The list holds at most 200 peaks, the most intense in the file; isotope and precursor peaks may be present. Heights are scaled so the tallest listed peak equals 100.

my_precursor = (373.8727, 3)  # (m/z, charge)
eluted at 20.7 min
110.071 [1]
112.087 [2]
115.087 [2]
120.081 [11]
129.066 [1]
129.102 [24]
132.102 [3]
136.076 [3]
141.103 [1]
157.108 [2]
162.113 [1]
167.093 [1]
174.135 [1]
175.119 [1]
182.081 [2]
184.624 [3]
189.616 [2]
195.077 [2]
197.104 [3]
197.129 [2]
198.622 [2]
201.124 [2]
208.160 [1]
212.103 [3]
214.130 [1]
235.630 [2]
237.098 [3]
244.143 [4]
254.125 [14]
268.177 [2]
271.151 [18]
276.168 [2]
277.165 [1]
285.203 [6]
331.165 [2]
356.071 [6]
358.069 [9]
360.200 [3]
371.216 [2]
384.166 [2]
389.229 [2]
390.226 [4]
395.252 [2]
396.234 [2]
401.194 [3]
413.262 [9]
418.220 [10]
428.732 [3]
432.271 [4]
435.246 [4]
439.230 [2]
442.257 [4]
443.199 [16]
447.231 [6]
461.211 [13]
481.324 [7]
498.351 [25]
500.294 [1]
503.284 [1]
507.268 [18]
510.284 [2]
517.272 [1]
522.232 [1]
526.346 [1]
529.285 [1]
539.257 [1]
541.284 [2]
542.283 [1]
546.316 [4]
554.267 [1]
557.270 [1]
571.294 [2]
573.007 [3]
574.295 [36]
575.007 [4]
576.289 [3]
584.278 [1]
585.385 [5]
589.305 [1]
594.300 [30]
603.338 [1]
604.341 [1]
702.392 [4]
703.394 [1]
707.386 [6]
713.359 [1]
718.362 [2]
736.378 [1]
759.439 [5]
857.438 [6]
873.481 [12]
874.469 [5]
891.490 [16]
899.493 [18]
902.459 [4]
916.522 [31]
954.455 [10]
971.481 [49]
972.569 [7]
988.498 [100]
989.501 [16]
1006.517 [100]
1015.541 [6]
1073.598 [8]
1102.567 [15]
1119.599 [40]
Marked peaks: 132.102 [y1+], 517.272 [y4+], 574.295 [y5+], 702.392 [y6+], 503.284 [y8++], 271.151 [b2+], 418.220 [b3+], 546.316 [b4+], 603.338 [b5+], 759.439 [b6+], 873.481 [b7+], 557.270 [y5-NH3+], 254.125 [b2-NH3+], 401.194 [b3-NH3+], 529.285 [b4-NH3+], 371.216 [b6-H2O++], 428.732 [b7-NH3++], 971.481 [b8-NH3+], 390.226 [a3+], 1119.599 [prec+], 432.271 [int RFK], 443.199 [int GRND], 112.087 [Imm-R-NH3], 120.081 [Imm-F], 604.341 [b5+ isotope], 703.394 [y6+ isotope]
Sequence: NRFKGRNDL, near certain
Mass error: +1.6 ppm
Cleavages seen: 8 of 8
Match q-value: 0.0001
Protein's organism: Homo sapiens
Measured neutral mass: 1118.596 Da
Order not shown by the fragments: none
Probably co-isolated: RKQLSGQRF [z=3] - 285.203 [b2+], 413.262 [b3+], 507.268 [y4+], 526.346 [b4+], 594.300 [y5+], 707.386 [y6+]

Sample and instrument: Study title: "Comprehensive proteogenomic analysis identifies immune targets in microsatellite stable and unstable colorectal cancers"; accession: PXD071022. The sample comes from Homo sapiens. The workflow contained no protease digestion step. Instrument of acquisition: Orbitrap Ascend.